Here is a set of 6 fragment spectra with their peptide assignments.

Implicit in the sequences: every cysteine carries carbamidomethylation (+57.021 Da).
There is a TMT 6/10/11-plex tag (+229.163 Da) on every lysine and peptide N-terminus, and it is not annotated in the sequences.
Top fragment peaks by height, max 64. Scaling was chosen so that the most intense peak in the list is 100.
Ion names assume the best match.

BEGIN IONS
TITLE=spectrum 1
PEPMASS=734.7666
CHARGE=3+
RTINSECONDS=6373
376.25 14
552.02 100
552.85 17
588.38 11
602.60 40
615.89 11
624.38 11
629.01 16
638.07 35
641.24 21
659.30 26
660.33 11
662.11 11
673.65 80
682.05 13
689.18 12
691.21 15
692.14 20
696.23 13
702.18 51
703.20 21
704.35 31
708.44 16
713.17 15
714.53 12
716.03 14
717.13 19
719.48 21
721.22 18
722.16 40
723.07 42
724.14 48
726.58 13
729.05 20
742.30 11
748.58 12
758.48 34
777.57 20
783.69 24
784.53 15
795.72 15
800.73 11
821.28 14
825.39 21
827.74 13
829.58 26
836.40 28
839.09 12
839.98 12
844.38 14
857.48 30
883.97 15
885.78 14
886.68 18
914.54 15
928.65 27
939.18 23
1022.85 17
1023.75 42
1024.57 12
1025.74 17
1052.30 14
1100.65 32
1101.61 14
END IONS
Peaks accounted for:
mz,ion
659.30,y6
758.48,y7
857.48,y8
928.65,y9
1100.65,y11
708.44,y14++
552.02,b6++
602.60,b7++
638.07,b8++
673.65,b9++
723.07,b10++
836.40,b12++
914.54,b14++
729.05,p-H2O+++
660.33,y6 13C
1101.61,y11 13C
Putative peptide: AKESLDTAAVVQVGISR
Certainty: near certain

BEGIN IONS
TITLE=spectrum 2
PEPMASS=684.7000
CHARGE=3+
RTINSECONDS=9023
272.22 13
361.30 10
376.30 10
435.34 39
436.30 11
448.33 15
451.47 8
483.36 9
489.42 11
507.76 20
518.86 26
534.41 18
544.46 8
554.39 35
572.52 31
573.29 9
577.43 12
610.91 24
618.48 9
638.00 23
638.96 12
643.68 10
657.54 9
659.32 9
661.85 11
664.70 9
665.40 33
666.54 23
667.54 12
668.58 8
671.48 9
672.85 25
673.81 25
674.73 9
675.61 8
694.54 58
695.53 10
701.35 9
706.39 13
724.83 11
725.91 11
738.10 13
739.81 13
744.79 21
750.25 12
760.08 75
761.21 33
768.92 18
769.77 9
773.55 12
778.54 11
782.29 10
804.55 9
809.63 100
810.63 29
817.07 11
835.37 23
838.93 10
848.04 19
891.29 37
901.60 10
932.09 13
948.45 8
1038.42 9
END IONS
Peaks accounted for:
mz,ion
272.22,y2
435.34,y3
534.41,y4
665.40,y5
778.54,y6
901.60,b6
572.52,b8++
638.00,b9++
694.54,b10++
760.08,b11++
809.63,b12++
891.29,b13++
436.30,y3 13C
Putative peptide: EIVSGWLEMLMVYPR
Certainty: very likely

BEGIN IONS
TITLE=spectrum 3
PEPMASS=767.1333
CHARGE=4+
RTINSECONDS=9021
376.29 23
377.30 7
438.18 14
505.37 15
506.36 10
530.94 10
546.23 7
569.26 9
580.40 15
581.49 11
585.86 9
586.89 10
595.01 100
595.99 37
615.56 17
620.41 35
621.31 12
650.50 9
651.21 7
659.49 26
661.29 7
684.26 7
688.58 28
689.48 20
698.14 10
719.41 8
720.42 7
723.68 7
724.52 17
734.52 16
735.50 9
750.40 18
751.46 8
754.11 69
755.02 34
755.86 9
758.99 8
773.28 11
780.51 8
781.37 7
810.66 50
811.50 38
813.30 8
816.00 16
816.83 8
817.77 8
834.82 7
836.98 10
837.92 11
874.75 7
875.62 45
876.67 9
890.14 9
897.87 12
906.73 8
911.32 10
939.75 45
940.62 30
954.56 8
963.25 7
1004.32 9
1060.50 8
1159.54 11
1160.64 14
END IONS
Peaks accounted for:
mz,ion
376.29,y1
505.37,y2
620.41,y3
546.23,y7++
595.01,y8++
659.49,y9++
780.51,y11++
836.98,y12++
1060.50,b7
1159.54,b8
754.11,b11++
810.66,b12++
939.75,b14++
377.30,y1 13C
621.31,y3 13C
Putative peptide: AECLEDLVSFIIEEPPQDMDEK
Certainty: near certain

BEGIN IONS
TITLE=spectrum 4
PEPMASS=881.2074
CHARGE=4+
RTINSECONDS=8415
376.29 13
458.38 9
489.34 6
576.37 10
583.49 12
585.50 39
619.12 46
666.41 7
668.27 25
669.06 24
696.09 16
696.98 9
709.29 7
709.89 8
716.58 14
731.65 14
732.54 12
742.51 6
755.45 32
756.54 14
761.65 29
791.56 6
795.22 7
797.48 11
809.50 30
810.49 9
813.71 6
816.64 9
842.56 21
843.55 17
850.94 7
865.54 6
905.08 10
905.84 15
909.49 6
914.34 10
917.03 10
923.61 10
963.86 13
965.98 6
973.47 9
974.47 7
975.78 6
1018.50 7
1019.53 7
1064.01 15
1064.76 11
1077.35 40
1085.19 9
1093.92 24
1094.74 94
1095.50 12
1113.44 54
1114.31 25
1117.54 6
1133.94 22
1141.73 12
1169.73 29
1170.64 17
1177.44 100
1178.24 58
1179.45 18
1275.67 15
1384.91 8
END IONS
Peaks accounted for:
mz,ion
458.38,y4
755.45,y7
842.56,y8
973.47,y9
1169.73,y11
585.50,y11++
1093.92,y22++
809.50,b5
619.12,b9++
1064.01,b18++
1113.44,b19++
1141.73,b20++
1177.44,b21++
1275.67,b23++
1085.19,y22-H2O++
791.56,b5-H2O
756.54,y7 13C
810.49,b5 13C
974.47,y9 13C
1170.64,y11 13C
Putative peptide: FVFSVPQMAVPEGDLHAAVGAPVMSPLSPGER
Certainty: very likely

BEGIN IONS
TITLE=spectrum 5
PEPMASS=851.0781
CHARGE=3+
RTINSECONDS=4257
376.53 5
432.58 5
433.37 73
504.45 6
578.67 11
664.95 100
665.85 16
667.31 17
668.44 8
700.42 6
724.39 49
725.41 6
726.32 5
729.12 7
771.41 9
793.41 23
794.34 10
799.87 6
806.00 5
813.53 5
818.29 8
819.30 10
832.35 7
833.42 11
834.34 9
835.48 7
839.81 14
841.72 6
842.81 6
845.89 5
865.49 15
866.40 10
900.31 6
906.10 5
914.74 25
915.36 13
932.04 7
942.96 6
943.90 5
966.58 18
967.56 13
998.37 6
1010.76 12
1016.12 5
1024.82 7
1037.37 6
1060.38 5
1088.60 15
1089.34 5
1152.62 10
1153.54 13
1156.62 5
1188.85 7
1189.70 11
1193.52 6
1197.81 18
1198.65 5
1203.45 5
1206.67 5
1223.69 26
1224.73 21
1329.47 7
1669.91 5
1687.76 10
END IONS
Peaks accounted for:
mz,ion
504.45,y2
667.31,y3
724.39,y4
966.58,y6
1152.62,y8
1223.69,y9
865.49,b5
433.37,b5++
1156.62,b7
664.95,b9++
700.42,b10++
729.12,b11++
793.41,b12++
914.74,b14++
942.96,b15++
1088.60,b17++
1206.67,y9-NH3
668.44,y3 13C
725.41,y4 13C
866.40,b5 13C
967.56,y6 13C
1224.73,y9 13C
Putative peptide: RSNYDQYGDAGENQGYQK
Certainty: near certain

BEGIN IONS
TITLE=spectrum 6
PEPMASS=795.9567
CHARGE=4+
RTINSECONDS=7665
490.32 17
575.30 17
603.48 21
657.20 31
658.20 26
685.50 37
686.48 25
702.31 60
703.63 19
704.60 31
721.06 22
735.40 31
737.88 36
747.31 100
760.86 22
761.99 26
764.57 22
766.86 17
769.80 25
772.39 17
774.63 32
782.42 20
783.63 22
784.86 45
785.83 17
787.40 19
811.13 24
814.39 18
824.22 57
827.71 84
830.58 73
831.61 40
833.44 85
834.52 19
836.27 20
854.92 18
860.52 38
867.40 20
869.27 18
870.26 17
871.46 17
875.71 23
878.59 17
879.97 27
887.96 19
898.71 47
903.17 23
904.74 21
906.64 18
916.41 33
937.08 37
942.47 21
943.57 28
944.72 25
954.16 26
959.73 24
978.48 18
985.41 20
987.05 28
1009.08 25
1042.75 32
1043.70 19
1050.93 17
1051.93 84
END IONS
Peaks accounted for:
mz,ion
490.32,y4
603.48,y5
702.31,y6
830.58,y7
943.57,y8
685.50,b4
836.27,b11++
831.61,y7 13C
Putative peptide: QLVDAQKENSVSITEHLQVITTLR
Certainty: near certain

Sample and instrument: The sample was obtained from Homo sapiens. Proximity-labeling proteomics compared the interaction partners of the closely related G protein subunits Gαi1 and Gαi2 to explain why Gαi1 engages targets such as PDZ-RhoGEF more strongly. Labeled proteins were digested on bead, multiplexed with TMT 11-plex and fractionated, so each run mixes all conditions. Proteins were subjected to digestion with trypsin. Acquisition details: instrument Orbitrap Fusion, fragmentation CID. Expect fragment mass errors of up to 0.5 m/z.